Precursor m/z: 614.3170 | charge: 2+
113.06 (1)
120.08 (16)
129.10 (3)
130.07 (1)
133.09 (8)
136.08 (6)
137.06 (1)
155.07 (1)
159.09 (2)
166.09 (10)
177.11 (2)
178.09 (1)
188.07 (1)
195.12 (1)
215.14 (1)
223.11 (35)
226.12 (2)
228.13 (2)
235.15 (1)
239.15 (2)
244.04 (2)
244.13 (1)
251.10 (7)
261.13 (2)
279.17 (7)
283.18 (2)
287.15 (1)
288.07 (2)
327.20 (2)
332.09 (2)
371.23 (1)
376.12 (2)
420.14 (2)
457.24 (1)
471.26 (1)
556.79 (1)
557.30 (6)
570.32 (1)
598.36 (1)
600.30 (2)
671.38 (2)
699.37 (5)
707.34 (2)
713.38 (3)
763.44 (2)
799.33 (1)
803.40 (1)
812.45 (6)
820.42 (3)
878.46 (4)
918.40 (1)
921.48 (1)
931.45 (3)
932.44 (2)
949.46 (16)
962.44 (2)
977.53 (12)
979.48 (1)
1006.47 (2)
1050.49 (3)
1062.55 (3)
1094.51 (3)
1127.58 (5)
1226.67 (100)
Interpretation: SYVDKNLELF (confident)
Modified residues: none
Error: +0.9 ppm
Cleavages seen: 7 of 9
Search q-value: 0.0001
Protein: Thiosulfate sulfurtransferase/rhodanese-like domain-containing protein 2 (TSTD2, Q5T7W7)
Peak assignments:
a2	223.11
b8	949.46
immonium F	120.08
y8	977.53
y1	166.09
b2	251.10
y2	279.17
immonium Y	136.08
y7	878.46
b9	1062.55
b7	820.42
b8-H2O	931.45
b6	707.34
b8-NH3	932.44
y6	763.44
int(VDKN)	457.24
int(DKNL)	471.26
b7-NH3	803.40

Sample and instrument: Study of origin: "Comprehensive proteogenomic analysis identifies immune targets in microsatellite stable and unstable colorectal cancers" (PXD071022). The sample comes from Homo sapiens. Prep note: protease digestion skipped. Data were collected on Orbitrap Ascend.